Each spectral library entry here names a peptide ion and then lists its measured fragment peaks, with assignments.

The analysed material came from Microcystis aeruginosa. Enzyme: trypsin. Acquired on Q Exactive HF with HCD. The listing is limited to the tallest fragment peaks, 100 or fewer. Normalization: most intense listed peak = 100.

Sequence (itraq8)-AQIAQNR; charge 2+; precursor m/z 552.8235
mass = 101.071 intensity = 14 ion = imm(Q)
mass = 112.076 intensity = 3
mass = 112.087 intensity = 17 ion = imm(R-NH3)
mass = 139.086 intensity = 4
mass = 141.093 intensity = 15
mass = 143.100 intensity = 19
mass = 145.100 intensity = 10
mass = 145.109 intensity = 16
mass = 147.109 intensity = 15
mass = 149.116 intensity = 5
mass = 157.097 intensity = 3
mass = 157.108 intensity = 4 ion = y1-H2O
mass = 158.092 intensity = 25 ion = y1-NH3
mass = 159.104 intensity = 3
mass = 160.087 intensity = 16
mass = 161.110 intensity = 12
mass = 162.782 intensity = 3
mass = 163.098 intensity = 14
mass = 163.110 intensity = 5
mass = 166.101 intensity = 4
mass = 175.119 intensity = 85 ion = y1
mass = 183.076 intensity = 4
mass = 188.150 intensity = 3
mass = 195.863 intensity = 3
mass = 197.129 intensity = 3
mass = 200.103 intensity = 17
mass = 201.183 intensity = 50
mass = 203.183 intensity = 30
mass = 204.063 intensity = 3
mass = 205.190 intensity = 15
mass = 212.102 intensity = 11
mass = 219.193 intensity = 22
mass = 221.193 intensity = 10
mass = 223.201 intensity = 3
mass = 238.658 intensity = 3
mass = 243.106 intensity = 3
mass = 271.176 intensity = 3
mass = 272.134 intensity = 16 ion = y2-NH3
mass = 283.095 intensity = 2
mass = 284.115 intensity = 3
mass = 286.121 intensity = 4
mass = 289.161 intensity = 4 ion = y2
mass = 290.146 intensity = 3
mass = 303.178 intensity = 19
mass = 304.225 intensity = 4
mass = 305.206 intensity = 10
mass = 313.186 intensity = 10 ion = int QIA
mass = 325.184 intensity = 4
mass = 366.137 intensity = 3
mass = 376.246 intensity = 35 ion = b1
mass = 380.192 intensity = 3
mass = 380.230 intensity = 5
mass = 380.271 intensity = 4
mass = 389.159 intensity = 2
mass = 400.192 intensity = 4 ion = y3-NH3
mass = 417.219 intensity = 4 ion = y3
mass = 433.267 intensity = 11
mass = 451.310 intensity = 3
mass = 454.201 intensity = 3
mass = 459.270 intensity = 3
mass = 471.235 intensity = 6 ion = y4-NH3
mass = 476.308 intensity = 5 ion = a2
mass = 482.274 intensity = 13
mass = 488.258 intensity = 17 ion = y4
mass = 499.299 intensity = 100
mass = 504.303 intensity = 27 ion = b2
mass = 544.310 intensity = 4 ion = parent-NH3^2
mass = 589.385 intensity = 4
mass = 590.303 intensity = 3
mass = 601.341 intensity = 11 ion = y5
mass = 608.317 intensity = 22
mass = 617.390 intensity = 11 ion = b3
mass = 674.349 intensity = 3
mass = 675.387 intensity = 3
mass = 688.432 intensity = 5 ion = b4
mass = 711.392 intensity = 3
mass = 712.370 intensity = 5 ion = y6-NH3
mass = 729.396 intensity = 18 ion = y6
mass = 740.393 intensity = 3
mass = 783.417 intensity = 4
mass = 784.392 intensity = 11
mass = 785.382 intensity = 4
mass = 799.355 intensity = 5
mass = 800.438 intensity = 80
mass = 802.410 intensity = 33
mass = 884.450 intensity = 3
mass = 886.453 intensity = 12
mass = 887.444 intensity = 3
mass = 925.486 intensity = 3
mass = 932.727 intensity = 3
mass = 940.524 intensity = 4
mass = 941.512 intensity = 3
mass = 942.509 intensity = 6
mass = 945.512 intensity = 4
mass = 956.520 intensity = 11
mass = 958.529 intensity = 21
mass = 960.536 intensity = 24
mass = 961.515 intensity = 10
mass = 962.520 intensity = 15
mass = 964.516 intensity = 6
Match confidence: 99%

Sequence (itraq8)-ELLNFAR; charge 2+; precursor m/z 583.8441
mass = 102.055 intensity = 6 ion = imm(E)
mass = 112.087 intensity = 14 ion = imm(R-NH3)
mass = 130.097 intensity = 2
mass = 139.086 intensity = 3
mass = 141.093 intensity = 10
mass = 141.102 intensity = 4
mass = 143.100 intensity = 15
mass = 145.100 intensity = 9
mass = 145.110 intensity = 9
mass = 147.110 intensity = 16
mass = 147.120 intensity = 2
mass = 149.116 intensity = 7
mass = 157.096 intensity = 2
mass = 157.108 intensity = 3 ion = y1-H2O
mass = 158.092 intensity = 19 ion = y1-NH3
mass = 159.103 intensity = 13
mass = 161.110 intensity = 7
mass = 163.111 intensity = 6
mass = 175.119 intensity = 100 ion = y1
mass = 183.149 intensity = 11
mass = 191.118 intensity = 2
mass = 199.180 intensity = 2
mass = 201.183 intensity = 52
mass = 203.183 intensity = 22
mass = 205.190 intensity = 10
mass = 211.144 intensity = 5
mass = 215.139 intensity = 3
mass = 219.113 intensity = 2
mass = 219.193 intensity = 16
mass = 221.194 intensity = 9
mass = 223.201 intensity = 5
mass = 228.133 intensity = 7
mass = 229.129 intensity = 13 ion = y2-NH3
mass = 234.123 intensity = 7
mass = 243.133 intensity = 7
mass = 246.155 intensity = 8 ion = y2
mass = 262.118 intensity = 8
mass = 271.177 intensity = 2
mass = 301.157 intensity = 2
mass = 305.209 intensity = 3
mass = 307.142 intensity = 2
mass = 325.142 intensity = 2
mass = 329.152 intensity = 6
mass = 330.182 intensity = 2
mass = 333.155 intensity = 6 ion = int NFA
mass = 341.217 intensity = 6 ion = int LLN
mass = 368.230 intensity = 19
mass = 375.204 intensity = 3 ion = int LNF
mass = 376.198 intensity = 8 ion = y3-NH3
mass = 385.256 intensity = 25
mass = 391.156 intensity = 5
mass = 393.223 intensity = 9 ion = y3
mass = 401.223 intensity = 2
mass = 406.256 intensity = 6 ion = a1
mass = 418.293 intensity = 3
mass = 433.252 intensity = 2
mass = 434.252 intensity = 48 ion = b1
mass = 451.315 intensity = 6
mass = 452.272 intensity = 7
mass = 490.241 intensity = 11 ion = y4-NH3
mass = 503.782 intensity = 2
mass = 507.267 intensity = 14 ion = y4
mass = 509.296 intensity = 6
mass = 514.299 intensity = 2
mass = 519.336 intensity = 5 ion = a2
mass = 546.337 intensity = 2
mass = 547.336 intensity = 32 ion = b2
mass = 548.416 intensity = 8
mass = 566.428 intensity = 12
mass = 603.327 intensity = 3 ion = y5-NH3
mass = 620.356 intensity = 14 ion = y5
mass = 621.352 intensity = 6
mass = 628.373 intensity = 2
mass = 632.424 intensity = 6 ion = a3
mass = 660.421 intensity = 17 ion = b3
mass = 716.417 intensity = 2
mass = 718.390 intensity = 11
mass = 733.433 intensity = 30 ion = y6
mass = 774.463 intensity = 29 ion = b4
mass = 785.406 intensity = 9
mass = 844.462 intensity = 6
mass = 862.478 intensity = 66
mass = 865.457 intensity = 40
mass = 921.530 intensity = 3 ion = b5
mass = 946.489 intensity = 3
mass = 948.488 intensity = 11
mass = 951.468 intensity = 3
mass = 1000.551 intensity = 2
mass = 1003.553 intensity = 3
mass = 1005.548 intensity = 6
mass = 1006.566 intensity = 7
mass = 1007.555 intensity = 6
mass = 1009.554 intensity = 6
mass = 1018.563 intensity = 3
mass = 1020.578 intensity = 12
mass = 1021.576 intensity = 12
mass = 1022.576 intensity = 18
mass = 1024.583 intensity = 23
mass = 1025.573 intensity = 15
mass = 1027.569 intensity = 8
Match confidence: 99%

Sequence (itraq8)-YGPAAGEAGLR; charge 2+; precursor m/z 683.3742
mass = 101.072 intensity = 2
mass = 102.055 intensity = 2 ion = imm(E)
mass = 112.087 intensity = 7 ion = imm(R-NH3)
mass = 130.098 intensity = 2
mass = 139.087 intensity = 9
mass = 141.093 intensity = 11
mass = 141.102 intensity = 8
mass = 143.100 intensity = 18
mass = 143.110 intensity = 1
mass = 145.100 intensity = 13
mass = 145.110 intensity = 12
mass = 147.044 intensity = 2
mass = 147.109 intensity = 19
mass = 149.117 intensity = 8
mass = 156.113 intensity = 6
mass = 157.097 intensity = 4
mass = 158.093 intensity = 13 ion = y1-NH3
mass = 159.104 intensity = 6
mass = 160.088 intensity = 4
mass = 161.110 intensity = 5
mass = 162.095 intensity = 4
mass = 163.098 intensity = 5
mass = 163.111 intensity = 4
mass = 165.118 intensity = 2
mass = 166.101 intensity = 2
mass = 175.119 intensity = 65 ion = y1
mass = 188.151 intensity = 2
mass = 201.123 intensity = 2
mass = 201.183 intensity = 36
mass = 203.183 intensity = 20
mass = 205.190 intensity = 13
mass = 212.103 intensity = 2
mass = 219.194 intensity = 12
mass = 221.194 intensity = 11
mass = 223.200 intensity = 5
mass = 226.118 intensity = 1 ion = int GPA
mass = 253.167 intensity = 1
mass = 255.145 intensity = 1
mass = 258.107 intensity = 1 ion = int AGE
mass = 271.176 intensity = 9 ion = y2-NH3
mass = 272.172 intensity = 11
mass = 288.203 intensity = 100 ion = y2
mass = 288.227 intensity = 2
mass = 304.224 intensity = 8
mass = 305.208 intensity = 11
mass = 307.110 intensity = 2
mass = 328.196 intensity = 4 ion = y3-NH3
mass = 345.225 intensity = 2 ion = y3
mass = 391.257 intensity = 2
mass = 399.233 intensity = 4 ion = y4-NH3
mass = 400.232 intensity = 2
mass = 403.233 intensity = 2
mass = 416.261 intensity = 22 ion = y4
mass = 419.251 intensity = 14
mass = 440.277 intensity = 16 ion = a1
mass = 457.203 intensity = 2
mass = 468.274 intensity = 22 ion = b1
mass = 483.218 intensity = 2
mass = 525.292 intensity = 9 ion = b2
mass = 533.319 intensity = 2
mass = 534.277 intensity = 13
mass = 545.309 intensity = 1 ion = y5
mass = 602.325 intensity = 6 ion = y6
mass = 603.341 intensity = 2
mass = 662.341 intensity = 9
mass = 673.362 intensity = 7 ion = y7
mass = 674.869 intensity = 4 ion = parent-NH3^2
mass = 693.381 intensity = 2 ion = b4
mass = 703.412 intensity = 2
mass = 744.395 intensity = 5 ion = y8
mass = 761.404 intensity = 6
mass = 762.409 intensity = 6
mass = 764.417 intensity = 4 ion = b5
mass = 814.453 intensity = 5
mass = 818.332 intensity = 2
mass = 821.422 intensity = 2
mass = 824.422 intensity = 1 ion = y9-NH3
mass = 830.465 intensity = 4
mass = 831.473 intensity = 9
mass = 841.453 intensity = 17 ion = y9
mass = 881.449 intensity = 6 ion = y10-NH3
mass = 898.473 intensity = 43 ion = y10
mass = 946.512 intensity = 2
mass = 950.491 intensity = 12 ion = b7
mass = 1043.523 intensity = 5
mass = 1044.509 intensity = 5
mass = 1060.545 intensity = 15 ion = b9-H2O
mass = 1061.536 intensity = 72
mass = 1077.546 intensity = 6
mass = 1078.567 intensity = 7
mass = 1079.555 intensity = 1
mass = 1145.543 intensity = 5
mass = 1147.557 intensity = 8
mass = 1201.606 intensity = 2
mass = 1203.614 intensity = 4
mass = 1205.630 intensity = 2
mass = 1217.621 intensity = 4
mass = 1219.643 intensity = 7
mass = 1220.619 intensity = 6
mass = 1221.634 intensity = 6
Match confidence: 99%

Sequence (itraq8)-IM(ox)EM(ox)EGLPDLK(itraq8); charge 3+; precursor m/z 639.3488
mass = 102.055 intensity = 9 ion = imm(E)
mass = 112.087 intensity = 8
mass = 136.076 intensity = 19
mass = 139.086 intensity = 18
mass = 141.093 intensity = 29
mass = 141.103 intensity = 12
mass = 143.100 intensity = 36
mass = 145.100 intensity = 22
mass = 145.109 intensity = 26
mass = 147.109 intensity = 37
mass = 149.116 intensity = 15
mass = 158.092 intensity = 10
mass = 159.104 intensity = 11
mass = 160.087 intensity = 12
mass = 161.110 intensity = 14
mass = 163.098 intensity = 12
mass = 163.111 intensity = 15
mass = 165.118 intensity = 9
mass = 175.119 intensity = 65
mass = 183.149 intensity = 16
mass = 185.092 intensity = 22
mass = 195.076 intensity = 11
mass = 199.107 intensity = 9
mass = 201.183 intensity = 94
mass = 203.184 intensity = 44
mass = 205.190 intensity = 28
mass = 212.103 intensity = 66
mass = 213.087 intensity = 62
mass = 219.193 intensity = 65
mass = 221.194 intensity = 32
mass = 223.201 intensity = 14
mass = 227.102 intensity = 14
mass = 233.131 intensity = 10
mass = 240.098 intensity = 7
mass = 259.074 intensity = 7
mass = 267.150 intensity = 13
mass = 277.085 intensity = 16
mass = 283.139 intensity = 22
mass = 283.169 intensity = 7
mass = 298.139 intensity = 9
mass = 305.209 intensity = 44 ion = cleaved tag
mass = 311.135 intensity = 32
mass = 315.677 intensity = 31
mass = 326.171 intensity = 9
mass = 334.107 intensity = 7
mass = 358.219 intensity = 10
mass = 372.219 intensity = 8
mass = 382.173 intensity = 12
mass = 388.742 intensity = 24 ion = y4^2
mass = 390.299 intensity = 13 ion = a1
mass = 404.279 intensity = 9
mass = 418.293 intensity = 78 ion = b1
mass = 419.246 intensity = 8
mass = 420.236 intensity = 31
mass = 424.120 intensity = 7
mass = 433.268 intensity = 11
mass = 439.194 intensity = 8
mass = 450.242 intensity = 9
mass = 451.315 intensity = 100 ion = y1
mass = 482.240 intensity = 9
mass = 490.319 intensity = 13
mass = 501.329 intensity = 8 ion = b2-CH4SO
mass = 533.295 intensity = 67
mass = 535.342 intensity = 9
mass = 547.357 intensity = 12
mass = 548.367 intensity = 13
mass = 550.382 intensity = 12
mass = 564.398 intensity = 44 ion = y2
mass = 565.328 intensity = 22 ion = b2
mass = 590.834 intensity = 9
mass = 614.332 intensity = 26
mass = 621.425 intensity = 13
mass = 630.371 intensity = 15 ion = b3-CH4SO
mass = 647.438 intensity = 13
mass = 652.897 intensity = 10
mass = 666.295 intensity = 10
mass = 679.425 intensity = 25 ion = y3
mass = 694.372 intensity = 21 ion = b3
mass = 711.408 intensity = 11
mass = 715.429 intensity = 14
mass = 730.419 intensity = 7
mass = 733.433 intensity = 10
mass = 743.434 intensity = 31
mass = 776.478 intensity = 44 ion = y4
mass = 777.495 intensity = 13
mass = 828.517 intensity = 8
mass = 829.367 intensity = 8
mass = 841.412 intensity = 7 ion = b4
mass = 846.510 intensity = 7
mass = 847.516 intensity = 12
mass = 856.516 intensity = 20
mass = 859.452 intensity = 10
mass = 860.394 intensity = 11
mass = 899.463 intensity = 11
mass = 963.470 intensity = 24 ion = b6-CH4SO
mass = 972.546 intensity = 31
mass = 975.400 intensity = 18
mass = 1027.467 intensity = 20 ion = b6
mass = 1058.551 intensity = 7
mass = 1130.634 intensity = 7
Match confidence: 99%

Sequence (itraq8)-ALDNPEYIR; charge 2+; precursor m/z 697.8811
mass = 101.088 intensity = 4
mass = 112.087 intensity = 7 ion = imm(R-NH3)
mass = 136.076 intensity = 18 ion = imm(Y)
mass = 139.087 intensity = 5
mass = 141.093 intensity = 13
mass = 141.102 intensity = 7
mass = 143.100 intensity = 17
mass = 143.109 intensity = 4
mass = 145.099 intensity = 11
mass = 145.110 intensity = 11
mass = 147.109 intensity = 19
mass = 149.116 intensity = 7
mass = 156.113 intensity = 4
mass = 157.134 intensity = 2
mass = 158.092 intensity = 16 ion = y1-NH3
mass = 159.104 intensity = 6
mass = 160.088 intensity = 8
mass = 161.110 intensity = 6
mass = 162.094 intensity = 4
mass = 163.097 intensity = 7
mass = 163.111 intensity = 5
mass = 165.118 intensity = 5
mass = 175.119 intensity = 100 ion = y1
mass = 188.148 intensity = 4
mass = 199.107 intensity = 4 ion = int PE-CO
mass = 201.183 intensity = 52
mass = 203.183 intensity = 25
mass = 205.190 intensity = 10
mass = 212.103 intensity = 4 ion = int NP
mass = 219.193 intensity = 19
mass = 221.193 intensity = 9
mass = 223.200 intensity = 2
mass = 227.103 intensity = 9 ion = int PE
mass = 249.159 intensity = 5
mass = 271.148 intensity = 3
mass = 271.176 intensity = 11 ion = y2-NH3
mass = 273.119 intensity = 4
mass = 277.156 intensity = 2
mass = 288.202 intensity = 15 ion = y2
mass = 304.226 intensity = 11
mass = 305.208 intensity = 13 ion = cleaved tag
mass = 341.145 intensity = 2 ion = int NPE
mass = 348.251 intensity = 8 ion = a1
mass = 376.246 intensity = 59 ion = b1
mass = 387.160 intensity = 4
mass = 390.164 intensity = 9 ion = int PEY
mass = 418.292 intensity = 5
mass = 434.249 intensity = 19
mass = 451.265 intensity = 19 ion = y3
mass = 487.298 intensity = 6
mass = 489.327 intensity = 9 ion = b2
mass = 504.206 intensity = 2 ion = int NPEY
mass = 505.288 intensity = 8
mass = 523.316 intensity = 4
mass = 576.322 intensity = 8
mass = 604.357 intensity = 22 ion = b3
mass = 616.339 intensity = 9
mass = 652.358 intensity = 4
mass = 660.335 intensity = 6 ion = y5-NH3
mass = 675.347 intensity = 5
mass = 677.360 intensity = 20 ion = y5
mass = 682.376 intensity = 17
mass = 689.403 intensity = 6
mass = 718.401 intensity = 20 ion = b4
mass = 745.389 intensity = 8
mass = 758.431 intensity = 5
mass = 774.372 intensity = 11 ion = y6-NH3
mass = 776.448 intensity = 7
mass = 781.401 intensity = 4
mass = 791.404 intensity = 57 ion = y6
mass = 793.400 intensity = 5
mass = 859.460 intensity = 4
mass = 874.421 intensity = 4
mass = 906.423 intensity = 11 ion = y7
mass = 910.430 intensity = 4
mass = 930.503 intensity = 7
mass = 944.493 intensity = 11 ion = b6
mass = 1019.510 intensity = 14 ion = y8
mass = 1021.496 intensity = 16
mass = 1059.540 intensity = 16
mass = 1073.532 intensity = 4
mass = 1074.516 intensity = 4
mass = 1090.550 intensity = 49 ion = b7-NH3
mass = 1092.535 intensity = 47
mass = 1145.557 intensity = 2
mass = 1176.557 intensity = 9
mass = 1178.548 intensity = 7
mass = 1217.635 intensity = 2
mass = 1219.660 intensity = 3
mass = 1221.645 intensity = 3
mass = 1230.626 intensity = 2
mass = 1232.638 intensity = 7
mass = 1233.615 intensity = 4
mass = 1234.642 intensity = 7
mass = 1236.631 intensity = 4
mass = 1248.648 intensity = 8
mass = 1250.638 intensity = 10
mass = 1252.638 intensity = 10
mass = 1254.639 intensity = 8
mass = 1256.639 intensity = 4
Match confidence: 99%

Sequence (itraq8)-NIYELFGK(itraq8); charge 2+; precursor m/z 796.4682
mass = 102.055 intensity = 2 ion = imm(E)
mass = 103.088 intensity = 2
mass = 129.102 intensity = 1
mass = 136.076 intensity = 14 ion = imm(Y)
mass = 139.086 intensity = 11
mass = 141.093 intensity = 18
mass = 141.102 intensity = 12
mass = 143.100 intensity = 26
mass = 143.109 intensity = 4
mass = 143.118 intensity = 2
mass = 145.100 intensity = 20
mass = 145.109 intensity = 18
mass = 147.109 intensity = 30
mass = 149.116 intensity = 9
mass = 157.097 intensity = 5
mass = 159.104 intensity = 7
mass = 160.088 intensity = 5
mass = 161.110 intensity = 12
mass = 163.097 intensity = 5
mass = 163.111 intensity = 8
mass = 165.117 intensity = 7
mass = 166.101 intensity = 2
mass = 175.119 intensity = 5
mass = 183.149 intensity = 1
mass = 186.103 intensity = 2
mass = 187.125 intensity = 1
mass = 188.109 intensity = 6
mass = 188.151 intensity = 4
mass = 201.183 intensity = 95
mass = 203.183 intensity = 40
mass = 205.190 intensity = 24
mass = 219.193 intensity = 46
mass = 221.194 intensity = 18
mass = 223.201 intensity = 9
mass = 227.121 intensity = 2
mass = 228.135 intensity = 4
mass = 233.132 intensity = 2
mass = 244.147 intensity = 2
mass = 259.092 intensity = 1
mass = 290.152 intensity = 5
mass = 293.113 intensity = 7
mass = 304.224 intensity = 1
mass = 305.209 intensity = 16 ion = cleaved tag
mass = 308.164 intensity = 1
mass = 314.151 intensity = 2
mass = 322.235 intensity = 2
mass = 376.247 intensity = 4
mass = 391.259 intensity = 7 ion = a1
mass = 404.279 intensity = 2
mass = 406.197 intensity = 4 ion = int IYE
mass = 408.255 intensity = 2
mass = 418.249 intensity = 2
mass = 419.252 intensity = 100 ion = b1
mass = 420.249 intensity = 15
mass = 436.247 intensity = 10
mass = 437.215 intensity = 2
mass = 451.315 intensity = 24 ion = y1
mass = 477.216 intensity = 1
mass = 504.341 intensity = 23 ion = a2
mass = 508.336 intensity = 24 ion = y2
mass = 532.338 intensity = 38 ion = b2
mass = 532.418 intensity = 1
mass = 550.306 intensity = 2
mass = 583.314 intensity = 2
mass = 606.258 intensity = 2
mass = 655.406 intensity = 15 ion = y3
mass = 667.406 intensity = 8 ion = a3
mass = 670.348 intensity = 2
mass = 695.401 intensity = 20 ion = b3
mass = 730.388 intensity = 1
mass = 768.489 intensity = 11 ion = y4
mass = 787.455 intensity = 1 ion = parent-H2O^2
mass = 807.416 intensity = 4 ion = b4-NH3
mass = 824.443 intensity = 40 ion = b4
mass = 879.511 intensity = 4 ion = y5-H2O
mass = 897.535 intensity = 5 ion = y5
mass = 898.471 intensity = 2
mass = 899.459 intensity = 2
mass = 909.518 intensity = 4
mass = 910.534 intensity = 1
mass = 937.525 intensity = 19 ion = b5
mass = 1056.589 intensity = 2
mass = 1060.591 intensity = 6 ion = y6
mass = 1070.552 intensity = 2
mass = 1084.593 intensity = 7 ion = b6
mass = 1141.595 intensity = 4
mass = 1158.626 intensity = 2
mass = 1173.670 intensity = 4 ion = y7
mass = 1269.697 intensity = 2
mass = 1271.677 intensity = 1
mass = 1286.675 intensity = 1
mass = 1287.717 intensity = 21
mass = 1289.701 intensity = 5
mass = 1371.675 intensity = 1
mass = 1373.712 intensity = 2
mass = 1429.818 intensity = 1
mass = 1431.784 intensity = 4
mass = 1446.793 intensity = 2
mass = 1448.813 intensity = 2
mass = 1449.840 intensity = 2
Match confidence: 99%